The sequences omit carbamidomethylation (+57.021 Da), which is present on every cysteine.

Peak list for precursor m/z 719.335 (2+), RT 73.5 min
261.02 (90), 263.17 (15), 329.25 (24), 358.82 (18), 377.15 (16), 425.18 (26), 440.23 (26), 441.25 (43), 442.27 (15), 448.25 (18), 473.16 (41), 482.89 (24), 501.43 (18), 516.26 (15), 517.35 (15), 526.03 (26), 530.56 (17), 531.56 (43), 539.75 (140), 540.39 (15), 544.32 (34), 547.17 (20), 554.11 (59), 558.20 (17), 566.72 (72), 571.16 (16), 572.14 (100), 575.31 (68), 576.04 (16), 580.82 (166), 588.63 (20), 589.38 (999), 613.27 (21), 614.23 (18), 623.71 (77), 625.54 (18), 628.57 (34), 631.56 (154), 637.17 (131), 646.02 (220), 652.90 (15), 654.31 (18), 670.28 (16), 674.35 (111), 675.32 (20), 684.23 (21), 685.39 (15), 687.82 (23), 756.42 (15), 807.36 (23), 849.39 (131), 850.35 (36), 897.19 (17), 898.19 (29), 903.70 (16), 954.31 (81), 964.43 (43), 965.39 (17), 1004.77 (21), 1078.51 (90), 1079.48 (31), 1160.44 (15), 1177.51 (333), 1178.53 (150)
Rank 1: RGGSDSAAFDNVIE
Confidence: 0.99
Modified residues: none | Calculated mass: 1436.6532 Da | Bond coverage: 7 of 13 | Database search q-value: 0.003 | Neutral mass: 1436.655 Da
Ions assigned:
y5	589.38
b12	1177.51
b13²⁺	646.02
b7	631.56
b12+i	1178.53
b11²⁺	539.75
b9	849.39
a8	674.35
y5-NH3	572.14
y2	261.02
b11	1078.51
b10	964.43
b5	473.16
b9+i	850.35
b11+i	1079.48
y7	807.36
b7-H2O	613.27
b8-H2O	684.23
b10+i	965.39

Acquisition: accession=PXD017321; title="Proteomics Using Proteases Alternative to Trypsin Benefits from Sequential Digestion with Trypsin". The origin of the sample is Schizosaccharomyces pombe OY26. Sample conditions: strain: oy26; material: whole cell lysate; extract: in-gel digest with GluC. Cleavage enzyme: Glu-C. The instrument was LTQ Orbitrap Elite, and the fragmentation method was CID. Fragment m/z values are accurate only to about 0.5.